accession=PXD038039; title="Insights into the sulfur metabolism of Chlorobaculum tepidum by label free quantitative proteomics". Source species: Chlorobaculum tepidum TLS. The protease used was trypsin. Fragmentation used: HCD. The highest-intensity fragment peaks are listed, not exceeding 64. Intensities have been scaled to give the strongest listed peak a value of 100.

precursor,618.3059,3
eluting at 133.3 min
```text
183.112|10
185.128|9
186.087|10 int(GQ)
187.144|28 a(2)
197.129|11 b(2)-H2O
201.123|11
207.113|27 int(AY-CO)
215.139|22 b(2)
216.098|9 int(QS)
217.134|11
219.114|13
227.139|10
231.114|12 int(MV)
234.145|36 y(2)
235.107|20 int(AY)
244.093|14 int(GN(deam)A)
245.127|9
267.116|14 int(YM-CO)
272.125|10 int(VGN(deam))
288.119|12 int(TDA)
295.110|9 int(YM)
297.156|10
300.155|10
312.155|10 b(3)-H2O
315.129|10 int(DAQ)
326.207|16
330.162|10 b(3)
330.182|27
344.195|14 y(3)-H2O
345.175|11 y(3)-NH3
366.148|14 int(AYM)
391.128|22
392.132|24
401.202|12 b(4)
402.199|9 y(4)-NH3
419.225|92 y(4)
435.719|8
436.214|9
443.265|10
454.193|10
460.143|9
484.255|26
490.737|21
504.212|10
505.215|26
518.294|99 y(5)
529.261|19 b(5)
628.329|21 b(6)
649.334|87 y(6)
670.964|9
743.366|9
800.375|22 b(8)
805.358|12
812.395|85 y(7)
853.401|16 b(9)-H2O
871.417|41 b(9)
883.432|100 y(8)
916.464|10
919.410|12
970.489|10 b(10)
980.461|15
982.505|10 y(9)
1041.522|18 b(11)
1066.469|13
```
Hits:
1. LTDAQVGN(deam)AVAYMVGQSK, probability 98%
Modifications: deamidation on N8
Calculated mass: 1851.9037 Da
Precursor error: -4.2 ppm
Matched intensity: 71%
Cleavages seen: 13 of 17
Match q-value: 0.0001
Protein's organism: Chlorobaculum tepidum